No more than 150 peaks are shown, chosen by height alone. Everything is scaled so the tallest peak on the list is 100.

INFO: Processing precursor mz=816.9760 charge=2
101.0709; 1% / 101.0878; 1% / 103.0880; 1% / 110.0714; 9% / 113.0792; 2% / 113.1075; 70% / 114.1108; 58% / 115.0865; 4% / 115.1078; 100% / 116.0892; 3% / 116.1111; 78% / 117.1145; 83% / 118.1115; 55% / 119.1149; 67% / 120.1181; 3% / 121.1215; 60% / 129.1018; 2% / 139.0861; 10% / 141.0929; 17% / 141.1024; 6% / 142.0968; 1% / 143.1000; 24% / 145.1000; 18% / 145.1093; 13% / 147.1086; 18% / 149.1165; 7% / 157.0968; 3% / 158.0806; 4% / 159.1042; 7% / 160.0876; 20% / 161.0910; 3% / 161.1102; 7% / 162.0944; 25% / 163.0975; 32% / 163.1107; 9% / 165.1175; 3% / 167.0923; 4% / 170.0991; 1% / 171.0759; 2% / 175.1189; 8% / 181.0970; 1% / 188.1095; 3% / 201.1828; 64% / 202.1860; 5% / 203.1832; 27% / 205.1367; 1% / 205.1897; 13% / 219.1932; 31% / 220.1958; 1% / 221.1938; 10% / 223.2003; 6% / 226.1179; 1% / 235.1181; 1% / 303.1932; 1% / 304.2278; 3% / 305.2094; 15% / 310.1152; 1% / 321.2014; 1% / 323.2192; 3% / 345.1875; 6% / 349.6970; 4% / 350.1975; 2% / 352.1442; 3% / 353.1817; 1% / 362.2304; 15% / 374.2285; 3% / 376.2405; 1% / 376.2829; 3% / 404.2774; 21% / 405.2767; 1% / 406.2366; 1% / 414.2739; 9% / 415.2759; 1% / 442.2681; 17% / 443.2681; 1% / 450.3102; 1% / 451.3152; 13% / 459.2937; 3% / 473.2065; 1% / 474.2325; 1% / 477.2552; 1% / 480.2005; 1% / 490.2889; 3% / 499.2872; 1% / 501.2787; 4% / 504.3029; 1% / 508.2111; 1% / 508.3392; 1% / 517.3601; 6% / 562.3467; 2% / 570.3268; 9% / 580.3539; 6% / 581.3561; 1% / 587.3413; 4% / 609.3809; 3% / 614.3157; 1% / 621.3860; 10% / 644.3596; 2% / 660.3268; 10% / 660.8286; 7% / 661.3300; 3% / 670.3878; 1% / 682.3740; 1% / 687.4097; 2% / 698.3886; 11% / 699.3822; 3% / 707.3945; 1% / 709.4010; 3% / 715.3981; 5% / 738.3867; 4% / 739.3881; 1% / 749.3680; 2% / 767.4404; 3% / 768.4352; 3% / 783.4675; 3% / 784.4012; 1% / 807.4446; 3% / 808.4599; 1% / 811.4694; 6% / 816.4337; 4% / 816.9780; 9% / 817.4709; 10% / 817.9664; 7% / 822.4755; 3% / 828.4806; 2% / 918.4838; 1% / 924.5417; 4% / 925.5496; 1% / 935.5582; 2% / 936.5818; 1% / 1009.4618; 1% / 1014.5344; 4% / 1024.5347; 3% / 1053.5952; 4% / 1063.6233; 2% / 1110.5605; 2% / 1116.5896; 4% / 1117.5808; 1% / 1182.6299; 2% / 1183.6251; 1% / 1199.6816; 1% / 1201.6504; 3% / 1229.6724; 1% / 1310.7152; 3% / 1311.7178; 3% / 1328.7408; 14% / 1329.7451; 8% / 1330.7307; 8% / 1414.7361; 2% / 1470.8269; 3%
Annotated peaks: imm. Q = 101.07, imm. H = 110.07, reporter ion = 113.11, reporter ion = 114.11, reporter ion = 115.11, reporter ion = 116.11, reporter ion = 117.11, reporter ion = 118.11, reporter ion = 119.11, reporter ion = 120.12, reporter ion = 121.12, whole tag = 305.21, b4++ = 406.24, a1 = 414.27, a1 isotope = 415.28, b1 = 442.27, b1 isotope = 443.27, y1 = 451.32, y2-H2O = 562.35, b2 = 570.33, y2 = 580.35, y2 isotope = 581.36, y7-H2O++ = 587.34, a3 = 670.39, b3 = 698.39, y3 = 709.40, a4 = 783.47, p-NH3++ = 808.46, b4 = 811.47, p++ = 816.98, y4 = 822.48, b5 = 924.54, b5 isotope = 925.55, y5 = 935.56, b6 = 1053.60, y6 = 1063.62, b7 = 1182.63, b7 isotope = 1183.63
Likeliest peptide: [iTRAQ8plex]-HQQLLEEK[iTRAQ8plex]
Conf.: secure, 99%
Other candidates: -
Modified residues: an iTRAQ 8-plex tag on the N-terminus and an iTRAQ 8-plex tag on K8 | Molecular formula: C58[13C]14H121N19[15N]2O21 | Calculated mass: 1631.9456 Da | Explained intensity: 52% | From protein: Myosin-10 (MYH10, P35580) | Position in protein: 882-889 | Residues whose order the peaks leave open: none

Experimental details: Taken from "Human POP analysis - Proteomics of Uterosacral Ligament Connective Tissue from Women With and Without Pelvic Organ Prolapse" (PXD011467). The analysed material came from Homo sapiens. The sample: material: uterosacral ligament connective tissue. Protein cleavage by trypsin. MS/MS acquired on Q Exactive.